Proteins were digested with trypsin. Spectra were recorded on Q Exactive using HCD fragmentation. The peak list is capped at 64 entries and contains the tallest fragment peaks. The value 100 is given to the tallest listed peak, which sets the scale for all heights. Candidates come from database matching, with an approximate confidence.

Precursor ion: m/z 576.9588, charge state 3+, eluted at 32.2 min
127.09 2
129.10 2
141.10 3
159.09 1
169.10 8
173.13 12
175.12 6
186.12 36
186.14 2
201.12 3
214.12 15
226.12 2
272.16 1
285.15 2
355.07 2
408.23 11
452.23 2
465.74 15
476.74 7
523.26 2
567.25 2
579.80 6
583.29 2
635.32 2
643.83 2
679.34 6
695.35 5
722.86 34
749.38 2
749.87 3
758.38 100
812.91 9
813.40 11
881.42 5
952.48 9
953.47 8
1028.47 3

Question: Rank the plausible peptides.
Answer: NVASAQIDDREQQVR (confidence 99%)

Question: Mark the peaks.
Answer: 758.38 = y13^2, 186.12 = a2, 722.86 = y12^2, 465.74 = y7^2, 214.12 = b2, 408.23 = y6^2, 679.34 = y11^2, 579.80 = y9^2, 175.12 = y1, 1028.47 = y8-NH3, 749.87 = y13-NH3^2, 523.26 = y8^2, 635.32 = y10-NH3^2, 749.38 = y13-H2O^2, 643.83 = y10^2, 285.15 = b3

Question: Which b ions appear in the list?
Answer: b2 and b3.

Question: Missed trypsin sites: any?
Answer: The peptide has 1, after R10.